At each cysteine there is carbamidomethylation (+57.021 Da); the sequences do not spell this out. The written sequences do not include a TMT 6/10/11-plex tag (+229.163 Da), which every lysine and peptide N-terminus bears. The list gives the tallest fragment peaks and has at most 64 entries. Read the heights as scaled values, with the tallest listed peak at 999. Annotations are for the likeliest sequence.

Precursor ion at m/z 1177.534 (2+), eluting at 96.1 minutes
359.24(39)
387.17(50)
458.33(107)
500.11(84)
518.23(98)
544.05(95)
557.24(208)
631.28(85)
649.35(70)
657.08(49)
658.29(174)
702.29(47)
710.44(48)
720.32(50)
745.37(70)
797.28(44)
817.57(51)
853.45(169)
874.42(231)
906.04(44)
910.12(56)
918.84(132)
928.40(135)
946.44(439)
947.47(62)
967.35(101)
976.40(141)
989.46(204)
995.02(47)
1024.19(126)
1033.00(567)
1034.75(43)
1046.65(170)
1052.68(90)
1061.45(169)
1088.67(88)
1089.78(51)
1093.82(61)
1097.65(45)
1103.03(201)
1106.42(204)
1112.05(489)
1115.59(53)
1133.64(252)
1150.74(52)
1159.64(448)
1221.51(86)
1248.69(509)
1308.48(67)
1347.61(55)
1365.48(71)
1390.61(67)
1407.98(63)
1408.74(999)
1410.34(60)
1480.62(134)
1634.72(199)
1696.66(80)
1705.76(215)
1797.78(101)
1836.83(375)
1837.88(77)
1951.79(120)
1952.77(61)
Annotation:
ion	m/z
b1	359.24
b2	458.33
y5	518.23
b3	557.24
y6-H2O	631.28
y6	649.35
b4	658.29
y7-H2O	702.29
y7	720.32
b5	745.37
b6	874.42
y9-H2O	928.40
y9	946.44
y9 13C	947.47
b7	989.46
b8	1046.65
y10	1106.42
b9-H2O	1115.59
b9	1133.64
y11	1221.51
b10	1248.69
y12	1308.48
y13-H2O	1347.61
y13	1365.48
b11-H2O	1390.61
b11	1408.74
y14	1480.62
b13	1634.72
y16	1696.66
b14	1705.76
y17	1797.78
b15	1836.83
b15 13C	1837.88
b16	1951.79
b16 13C	1952.77
Peptide call: EVVTSEDGSDCPEAMDLGTL
Match confidence: 99%
PTMs: only the fixed ones
Elemental formula: C93[13C]4H157N22[15N]O40S2
Monoisotopic mass: 2353.0504 Da
Cleavages seen: 15 of 19
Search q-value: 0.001
Protein match: Fibrinogen alpha chain (FGA, P02671)
Residues: 481-500
Protein's organism: Homo sapiens
Order taken from the database: P12-E13, L17-L20

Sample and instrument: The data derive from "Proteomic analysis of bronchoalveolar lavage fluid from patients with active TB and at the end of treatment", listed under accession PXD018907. Source species: Homo sapiens. Conditions of this sample: material: bronchoalveolar lavage fluid supernatant; mixed groups: active TB pretreatment and end of treatment in one TMT set; extract: albumin and IgG depleted, C18 StageTip fractionated peptides; fraction: fraction 2. Proteolysis: trypsin. The mass spectrometer used was Orbitrap Fusion Lumos, with CID as the fragmentation method. Fragment m/z values are accurate only to about 0.5.